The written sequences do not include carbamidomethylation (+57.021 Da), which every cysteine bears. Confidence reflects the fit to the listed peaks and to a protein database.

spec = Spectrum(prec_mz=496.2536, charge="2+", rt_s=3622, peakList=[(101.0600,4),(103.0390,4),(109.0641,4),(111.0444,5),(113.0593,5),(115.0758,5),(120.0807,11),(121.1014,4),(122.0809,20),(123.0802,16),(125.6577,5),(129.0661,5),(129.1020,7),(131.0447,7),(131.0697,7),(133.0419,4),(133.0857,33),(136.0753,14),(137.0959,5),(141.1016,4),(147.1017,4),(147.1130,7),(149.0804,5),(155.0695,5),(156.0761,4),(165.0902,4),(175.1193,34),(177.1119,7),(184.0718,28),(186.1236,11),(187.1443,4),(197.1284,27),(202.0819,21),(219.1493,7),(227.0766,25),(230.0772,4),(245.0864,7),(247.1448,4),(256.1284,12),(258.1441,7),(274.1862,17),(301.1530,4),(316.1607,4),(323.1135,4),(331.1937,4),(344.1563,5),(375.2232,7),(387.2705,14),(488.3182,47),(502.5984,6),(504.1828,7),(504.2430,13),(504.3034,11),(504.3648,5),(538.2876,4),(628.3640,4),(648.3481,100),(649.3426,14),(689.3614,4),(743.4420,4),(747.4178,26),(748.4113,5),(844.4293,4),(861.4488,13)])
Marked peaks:
mz,ion
175.12,y(1) +R
274.19,y(2) +V
387.27,y(3) +L
488.32,y(4) +T
648.35,y(5) +C
747.42,y(6) +V
861.45,y(7) +N
131.04,b(1) +(+43.01)-S
245.09,b(2) +N
344.16,b(3) +V
504.18,b(4) +C
844.43,y(7)-NH3
227.08,b(2)-H2O
316.16,a(3)
133.04,imm C(cam)
Likeliest peptide: (+43.01)-SNVCTLVR
ID confidence: strong, 90%
Modified residues: carbamylation on the N-terminus; Formula: C39H70N14O14S; Mass error: +1.0 ppm; Explained intensity: 43%; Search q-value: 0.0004; Protein: Neutrophil elastase (ELANE, P08246); Organism: Homo sapiens; Observed mass: 990.493 Da; Residues the ladder does not order: none

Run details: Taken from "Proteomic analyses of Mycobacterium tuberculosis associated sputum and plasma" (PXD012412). Organisms in this study: Mycobacterium tuberculosis and Homo sapiens. Digestion protease: trypsin. Fragmentation: HCD; instrument: Q Exactive.